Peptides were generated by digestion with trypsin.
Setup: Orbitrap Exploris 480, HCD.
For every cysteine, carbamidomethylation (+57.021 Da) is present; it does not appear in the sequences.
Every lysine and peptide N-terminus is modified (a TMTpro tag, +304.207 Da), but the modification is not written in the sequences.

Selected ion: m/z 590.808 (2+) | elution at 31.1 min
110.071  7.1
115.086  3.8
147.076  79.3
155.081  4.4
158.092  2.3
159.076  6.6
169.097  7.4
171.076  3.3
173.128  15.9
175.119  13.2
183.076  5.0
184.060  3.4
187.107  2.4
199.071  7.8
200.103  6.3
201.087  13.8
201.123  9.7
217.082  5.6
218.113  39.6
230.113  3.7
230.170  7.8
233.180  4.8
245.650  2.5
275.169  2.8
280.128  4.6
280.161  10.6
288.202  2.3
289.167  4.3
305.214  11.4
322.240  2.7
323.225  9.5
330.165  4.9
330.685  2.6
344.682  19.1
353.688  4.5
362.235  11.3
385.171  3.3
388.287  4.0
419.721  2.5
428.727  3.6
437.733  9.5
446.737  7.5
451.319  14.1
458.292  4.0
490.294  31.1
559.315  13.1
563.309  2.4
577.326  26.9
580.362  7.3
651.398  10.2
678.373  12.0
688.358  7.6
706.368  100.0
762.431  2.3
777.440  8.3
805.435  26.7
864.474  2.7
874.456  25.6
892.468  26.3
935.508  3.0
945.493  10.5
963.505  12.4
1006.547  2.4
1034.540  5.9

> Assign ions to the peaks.
147.08 y1, 218.11 y2, 362.24 b1, 490.29 b2, 577.33 b3, 706.37 b4, 805.44 b5, 892.47 b6, 963.51 b7, 1034.54 b8, 200.10 y2-H2O, 201.09 y2-NH3, 559.32 b3-H2O, 688.36 b4-H2O, 874.46 b6-H2O, 945.49 b7-H2O, 678.37 a4, 777.44 a5, 864.47 a6, 935.51 a7, 1006.55 a8, 159.08 int(SA), 169.10 int(VS-H2O), 187.11 int(VS), 199.07 int(SE-H2O), 217.08 int(SE), 230.11 int(SAA), 305.21 tag ion

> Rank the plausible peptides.
GQSEVSAAQ, probability 99%

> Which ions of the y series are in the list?
y1 and y2.

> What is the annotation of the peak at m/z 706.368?
m/z 706.368 = b4; the first 4 residues (GQSE), charge 1+.

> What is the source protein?
Growth arrest-specific protein 6 (GAS6, Q14393), residues 595 to 603.

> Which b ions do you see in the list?
b1, b2, b3, b4, b5, b6, b7 and b8.